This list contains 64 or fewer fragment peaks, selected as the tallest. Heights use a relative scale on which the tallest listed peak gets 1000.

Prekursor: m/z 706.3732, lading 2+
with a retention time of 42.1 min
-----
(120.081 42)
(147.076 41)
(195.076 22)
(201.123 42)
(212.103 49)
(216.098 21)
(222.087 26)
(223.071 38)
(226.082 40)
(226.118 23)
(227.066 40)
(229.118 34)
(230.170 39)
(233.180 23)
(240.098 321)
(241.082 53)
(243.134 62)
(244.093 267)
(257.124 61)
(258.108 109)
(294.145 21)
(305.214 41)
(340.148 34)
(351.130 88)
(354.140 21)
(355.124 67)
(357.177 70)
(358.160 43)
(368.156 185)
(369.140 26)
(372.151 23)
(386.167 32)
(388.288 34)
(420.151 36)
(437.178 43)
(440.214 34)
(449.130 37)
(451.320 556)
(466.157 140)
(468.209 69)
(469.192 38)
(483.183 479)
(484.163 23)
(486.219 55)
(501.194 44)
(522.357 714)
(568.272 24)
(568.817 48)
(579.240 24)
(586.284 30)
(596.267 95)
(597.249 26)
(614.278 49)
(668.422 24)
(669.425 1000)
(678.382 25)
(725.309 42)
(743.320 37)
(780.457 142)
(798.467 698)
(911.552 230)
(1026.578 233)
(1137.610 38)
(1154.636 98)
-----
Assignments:
451.320,y1
522.357,y2
669.425,y3
798.467,y4
911.552,y5
1026.578,y6
1154.636,y7
258.108,b2
386.167,b3
501.194,b4
614.278,b5
743.320,b6
780.457,y4-H2O
1137.610,y7-NH3
568.817,y7-H2O++
240.098,b2-H2O
241.082,b2-NH3
368.156,b3-H2O
369.140,b3-NH3
483.183,b4-H2O
484.163,b4-NH3
596.267,b5-H2O
597.249,b5-NH3
725.309,b6-H2O
586.284,a5
201.123,internal DL-CO
216.098,internal QD-CO
229.118,internal DL
243.134,internal LE
244.093,internal QD
257.124,internal QQ
340.148,internal DLE-H2O
357.177,internal QDL
358.160,internal DLE
372.151,internal QQD
486.219,internal QDLE
120.081,F immonium
305.214,intact tag
Likeliest peptide: EQQDLEFAK[TMTpro] (99%)
Modifications: a TMTpro tag on K9 | Calculated monoisotopic mass: 1410.7315 Da | Error: +0.2 ppm | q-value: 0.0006 | Precursor neutral mass: 1410.732 Da

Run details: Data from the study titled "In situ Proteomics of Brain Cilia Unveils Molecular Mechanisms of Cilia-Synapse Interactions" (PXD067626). This one is from Mus musculus. Experimental condition: extract: streptavidin-enriched biotinylated proteins; fraction: fraction 1. Proteins were cut into peptides with trypsin. Fragmented by HCD.